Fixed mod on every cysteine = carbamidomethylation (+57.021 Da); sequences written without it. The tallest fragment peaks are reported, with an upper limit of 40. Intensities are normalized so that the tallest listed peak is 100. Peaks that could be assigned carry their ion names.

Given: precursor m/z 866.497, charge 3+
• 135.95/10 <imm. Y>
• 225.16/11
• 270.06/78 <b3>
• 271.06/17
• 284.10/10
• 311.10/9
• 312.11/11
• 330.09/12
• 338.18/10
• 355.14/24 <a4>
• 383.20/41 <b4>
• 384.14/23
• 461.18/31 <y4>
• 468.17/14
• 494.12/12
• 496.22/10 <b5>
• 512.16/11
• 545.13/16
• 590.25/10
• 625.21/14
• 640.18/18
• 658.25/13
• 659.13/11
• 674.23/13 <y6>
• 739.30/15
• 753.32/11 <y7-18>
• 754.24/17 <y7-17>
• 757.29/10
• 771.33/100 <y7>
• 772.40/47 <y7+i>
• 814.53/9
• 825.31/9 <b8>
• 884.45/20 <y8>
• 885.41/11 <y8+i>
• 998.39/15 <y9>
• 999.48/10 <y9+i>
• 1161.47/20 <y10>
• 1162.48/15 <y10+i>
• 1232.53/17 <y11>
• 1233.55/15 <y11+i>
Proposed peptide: GVILLPMTAGSIVLAYNLPNVSNLK
Confidence in the match: high
Modifications: none | Formula: C119H201N29O33S | Monoisotopic mass: 2596.4662 Da | Bond coverage: 11 of 24 | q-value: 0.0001 | From protein: Phosphate-binding protein (Tery_3537, Q10YQ0) | Residues: 108-132 | Organism: Trichodesmium erythraeum | Order not fixed by the main ion series: G1-I3, P6-T8, A9-L14, N20-V21, S22-K25

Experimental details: Sampled organism(s): Trichodesmium erythraeum IMS101. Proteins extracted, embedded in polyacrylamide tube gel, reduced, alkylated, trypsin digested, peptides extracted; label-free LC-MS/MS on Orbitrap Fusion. Recorded for this sample: strain: IMS101. Cleavage enzyme: trypsin. Acquisition was done on Orbitrap Fusion. Fragment m/z values are accurate only to about 0.5.